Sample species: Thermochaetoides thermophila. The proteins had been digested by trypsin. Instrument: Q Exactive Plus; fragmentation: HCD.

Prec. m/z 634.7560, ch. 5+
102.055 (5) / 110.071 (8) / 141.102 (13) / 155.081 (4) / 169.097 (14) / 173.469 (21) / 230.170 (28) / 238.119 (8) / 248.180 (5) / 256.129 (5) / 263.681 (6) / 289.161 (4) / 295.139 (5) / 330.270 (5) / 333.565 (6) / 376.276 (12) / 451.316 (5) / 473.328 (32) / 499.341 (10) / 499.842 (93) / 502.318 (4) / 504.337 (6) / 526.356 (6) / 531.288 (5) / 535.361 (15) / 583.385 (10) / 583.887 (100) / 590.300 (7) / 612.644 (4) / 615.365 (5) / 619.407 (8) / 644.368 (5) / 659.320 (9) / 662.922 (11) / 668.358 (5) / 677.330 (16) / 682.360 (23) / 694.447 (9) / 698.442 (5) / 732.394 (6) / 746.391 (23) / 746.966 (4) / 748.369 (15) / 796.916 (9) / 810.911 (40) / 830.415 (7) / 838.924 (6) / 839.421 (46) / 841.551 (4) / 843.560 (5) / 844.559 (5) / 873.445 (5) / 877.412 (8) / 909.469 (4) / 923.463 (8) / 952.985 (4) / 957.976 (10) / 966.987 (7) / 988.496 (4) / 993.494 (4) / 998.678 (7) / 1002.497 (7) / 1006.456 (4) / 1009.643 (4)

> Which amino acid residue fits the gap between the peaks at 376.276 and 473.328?
Spacing 97.052 -> proline (P), residue mass 97.053.

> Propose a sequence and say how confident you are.
[TMT6plex]-ESSGSAEEK[TMT6plex]QEGPASAPAPAK[TMT6plex]PK[TMT6plex]
Match confidence: 0.99

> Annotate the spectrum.
- 583.887: y7^2
- 499.842: y5^2
- 839.421: b12^2
- 810.911: b11^2
- 473.328: y2
- 230.170: whole tag
- 746.391: b10^2
- 682.360: b9^2
- 677.330: b5
- 748.369: b6
- 535.361: y6^2
- 169.097: int PA
- 141.102: int PA-CO
- 376.276: y1
- 662.922: y9^2
- 957.976: b15-H2O^2
- 659.320: b5-H2O
- 694.447: int PAPAK[TMT6plex]
- 619.407: y8^2
- 238.119: int PAS-H2O
- 877.412: b7
- 923.463: b14^2
- 998.678: y5
- 1002.497: b16^2
- 590.300: b4
- 830.415: b12-H2O^2
- 966.987: b15^2
- 526.356: int PAK[TMT6plex]
- 333.565: y5^3
- 102.055: immonium E
- 451.316: y4^2
- 615.365: int EK[TMT6plex]Q
- 698.442: y10^2
- 256.129: int PAS
- 746.966: y11^2
- 993.494: b16-H2O^2
- 155.081: int GP
- 1006.456: b8

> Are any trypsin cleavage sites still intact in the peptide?
Count: 1. Location: after K9.

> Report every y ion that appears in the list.
y1, y2, y4, y5, y6, y7, y8, y9, y10 and y11.